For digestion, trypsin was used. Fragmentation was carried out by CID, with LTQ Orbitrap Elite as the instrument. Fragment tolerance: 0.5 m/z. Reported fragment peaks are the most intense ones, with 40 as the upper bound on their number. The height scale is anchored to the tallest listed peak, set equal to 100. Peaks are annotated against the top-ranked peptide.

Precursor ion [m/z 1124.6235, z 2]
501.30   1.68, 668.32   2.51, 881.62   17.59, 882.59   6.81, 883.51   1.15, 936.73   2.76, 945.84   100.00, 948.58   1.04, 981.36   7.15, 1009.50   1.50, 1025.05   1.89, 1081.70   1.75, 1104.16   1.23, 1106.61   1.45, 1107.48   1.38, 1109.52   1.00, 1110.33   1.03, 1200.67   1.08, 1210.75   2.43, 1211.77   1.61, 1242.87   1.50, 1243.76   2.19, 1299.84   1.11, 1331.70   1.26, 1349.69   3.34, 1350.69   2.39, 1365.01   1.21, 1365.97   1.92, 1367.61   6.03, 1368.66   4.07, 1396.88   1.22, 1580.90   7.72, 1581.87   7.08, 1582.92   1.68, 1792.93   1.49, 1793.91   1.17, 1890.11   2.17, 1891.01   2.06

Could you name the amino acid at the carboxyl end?
Lysine (K)

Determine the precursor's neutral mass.
M = (m/z − 1.00728) × 2 = 2247.232 Da.

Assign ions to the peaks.
y4 at 501.30; y8 at 881.62; y11 +ETV at 1210.75; y14 +PSW at 1580.90; y17 +PPD at 1890.11; y17 2+ at 945.84; y18 2+ +A at 981.36; b7 at 668.32; b13 at 1367.61; y17-H2O 2+ at 936.73; b13-H2O at 1349.69; y8 isotope at 882.59; y11 isotope at 1211.77; b13-H2O isotope at 1350.69; b13 isotope at 1368.66; y14 isotope at 1581.87; y17 isotope at 1891.01

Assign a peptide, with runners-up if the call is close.
ISSAPPDPSWETVPLGILLQK
Assignment confidence: firm, 99%

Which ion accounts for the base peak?
Peak m/z 945.84 -> y17 2+: the last 17 residues (PPDPSWETVPLGILLQK), charge 2+.